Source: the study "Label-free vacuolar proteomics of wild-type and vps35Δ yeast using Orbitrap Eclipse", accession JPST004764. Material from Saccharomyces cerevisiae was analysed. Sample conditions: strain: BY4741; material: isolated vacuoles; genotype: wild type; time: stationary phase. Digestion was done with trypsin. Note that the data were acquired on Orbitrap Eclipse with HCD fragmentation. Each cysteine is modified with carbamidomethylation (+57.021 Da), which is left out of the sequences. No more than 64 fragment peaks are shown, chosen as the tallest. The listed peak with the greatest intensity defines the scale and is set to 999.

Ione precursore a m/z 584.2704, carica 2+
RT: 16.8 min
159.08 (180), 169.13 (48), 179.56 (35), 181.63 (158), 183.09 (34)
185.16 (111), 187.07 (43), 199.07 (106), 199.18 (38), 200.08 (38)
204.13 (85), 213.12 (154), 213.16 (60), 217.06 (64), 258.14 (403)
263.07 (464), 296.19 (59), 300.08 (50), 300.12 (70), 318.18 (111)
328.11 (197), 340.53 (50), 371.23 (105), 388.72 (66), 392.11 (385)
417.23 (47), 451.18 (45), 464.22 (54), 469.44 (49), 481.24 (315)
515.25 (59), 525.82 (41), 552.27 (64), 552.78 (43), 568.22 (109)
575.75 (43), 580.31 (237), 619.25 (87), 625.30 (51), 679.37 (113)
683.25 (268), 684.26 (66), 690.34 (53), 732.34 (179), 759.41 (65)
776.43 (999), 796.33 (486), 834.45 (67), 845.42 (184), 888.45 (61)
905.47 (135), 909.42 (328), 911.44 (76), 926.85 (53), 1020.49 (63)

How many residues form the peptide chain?
10 residues in total.

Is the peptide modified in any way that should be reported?
Modified: yes (oxidation on M1).

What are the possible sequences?
M[+15.9949]DEPVVYNGK
Estimated probability: 0.99

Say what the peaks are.
- 199.07: b2-CH4SO
- 204.13: y2
- 263.07: b2
- 296.19: internal PVV
- 318.18: y3
- 328.11: b3-CH4SO
- 388.72: y7++
- 392.11: b3
- 464.22: y4-NH3
- 481.24: y4
- 552.27: prec-CH4SO++
- 575.75: prec-NH3++
- 580.31: y5
- 679.37: y6
- 759.41: y7-NH3
- 776.43: y7
- 905.47: y8
- 1020.49: y9